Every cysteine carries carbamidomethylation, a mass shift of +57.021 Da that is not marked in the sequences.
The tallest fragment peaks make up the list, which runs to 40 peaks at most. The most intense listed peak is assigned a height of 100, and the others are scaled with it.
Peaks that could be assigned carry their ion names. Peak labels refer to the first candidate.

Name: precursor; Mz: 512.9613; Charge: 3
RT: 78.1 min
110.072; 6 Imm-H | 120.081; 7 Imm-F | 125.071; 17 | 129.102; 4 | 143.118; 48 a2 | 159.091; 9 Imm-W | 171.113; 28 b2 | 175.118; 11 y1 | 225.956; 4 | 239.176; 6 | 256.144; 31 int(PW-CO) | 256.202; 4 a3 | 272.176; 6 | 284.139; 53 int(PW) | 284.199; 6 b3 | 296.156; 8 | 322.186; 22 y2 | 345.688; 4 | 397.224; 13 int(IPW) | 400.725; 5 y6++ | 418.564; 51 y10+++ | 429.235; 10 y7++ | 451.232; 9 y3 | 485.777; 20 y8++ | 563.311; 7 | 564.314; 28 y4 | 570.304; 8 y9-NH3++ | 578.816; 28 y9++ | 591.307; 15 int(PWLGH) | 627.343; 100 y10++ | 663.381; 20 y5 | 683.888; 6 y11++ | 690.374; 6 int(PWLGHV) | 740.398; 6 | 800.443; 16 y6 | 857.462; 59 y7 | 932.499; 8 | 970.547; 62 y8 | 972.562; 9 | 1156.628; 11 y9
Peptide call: GLIPWLGHVLEFR
Certainty: confident, 99%
Modifications: none
Formula: C75H113N19O16
Calculated monoisotopic mass: 1535.8613 Da
Mass error: +0.5 ppm
Intensity explained: 90%
Measured neutral mass: 1535.862 Da
Stretches of unproven order: G1-L2

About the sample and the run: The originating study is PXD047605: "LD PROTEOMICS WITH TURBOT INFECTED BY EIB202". In terms of species, the sample is from Scophthalmus maximus. Experimental condition: material: liver lipid droplets; time: 48 hours post-injection; treatment: PBS injection (control). Digestion was done with trypsin. Precursors were fragmented using HCD; instrument: Q Exactive HF.